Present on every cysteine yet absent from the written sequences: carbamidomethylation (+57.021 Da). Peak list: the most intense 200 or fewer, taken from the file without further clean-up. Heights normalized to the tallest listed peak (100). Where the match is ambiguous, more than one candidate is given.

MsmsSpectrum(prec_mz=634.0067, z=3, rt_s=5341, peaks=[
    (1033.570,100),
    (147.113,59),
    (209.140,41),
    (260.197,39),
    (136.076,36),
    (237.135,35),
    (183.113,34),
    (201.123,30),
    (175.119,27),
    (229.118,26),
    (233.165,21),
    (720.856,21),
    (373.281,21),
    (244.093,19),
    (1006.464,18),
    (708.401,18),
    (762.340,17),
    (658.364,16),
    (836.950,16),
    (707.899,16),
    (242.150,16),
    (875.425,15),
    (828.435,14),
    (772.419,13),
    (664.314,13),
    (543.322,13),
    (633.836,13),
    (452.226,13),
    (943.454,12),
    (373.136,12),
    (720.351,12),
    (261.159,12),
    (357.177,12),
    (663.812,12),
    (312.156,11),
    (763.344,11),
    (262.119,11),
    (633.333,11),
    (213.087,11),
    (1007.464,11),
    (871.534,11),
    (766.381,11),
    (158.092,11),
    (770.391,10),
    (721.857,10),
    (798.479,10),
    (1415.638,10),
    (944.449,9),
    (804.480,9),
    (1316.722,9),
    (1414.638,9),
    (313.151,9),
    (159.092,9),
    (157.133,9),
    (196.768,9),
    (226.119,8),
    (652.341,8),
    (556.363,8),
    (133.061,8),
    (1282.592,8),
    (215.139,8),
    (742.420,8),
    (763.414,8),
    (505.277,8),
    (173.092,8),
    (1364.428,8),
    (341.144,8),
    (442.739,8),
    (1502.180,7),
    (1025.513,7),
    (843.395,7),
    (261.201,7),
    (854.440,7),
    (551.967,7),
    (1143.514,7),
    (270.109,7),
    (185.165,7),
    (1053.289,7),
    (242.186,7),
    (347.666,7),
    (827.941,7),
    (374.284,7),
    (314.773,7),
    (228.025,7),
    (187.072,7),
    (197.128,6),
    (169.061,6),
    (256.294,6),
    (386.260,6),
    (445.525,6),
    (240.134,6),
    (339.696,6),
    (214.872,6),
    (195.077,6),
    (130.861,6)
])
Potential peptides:
1) LDQEVTEVDRNIDLLK - 0.99
Elemental formula: C81H138N22O30
Bond coverage: 9 of 15
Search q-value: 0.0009
Protein match: Tumor susceptibility 101a (tsg101a, A0A8P4GN02)
Protein's organism: Dicentrarchus labrax
Annotated peaks:
mz,ion
147.113,y1+
260.197,y2+
373.281,y3+
871.534,y7+
543.322,y9++
658.364,y11++
707.899,y12++
772.419,y13++
229.118,b2+
357.177,b3+
242.186,y2-H2O+
763.414,y13-H2O++
827.941,y14-NH3++
1282.592,b11-NH3+
201.123,a2+
373.136,int(DQE)
261.201,y2+ isotope
374.284,y3+ isotope
708.401,y12++ isotope

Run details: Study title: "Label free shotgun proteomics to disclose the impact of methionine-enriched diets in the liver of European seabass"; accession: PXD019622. Sample origin: Dicentrarchus labrax. Experimental condition: material: liver; time: 85 days of feeding. Peptides were produced with trypsin as the protease. Spectrometer: Q Exactive.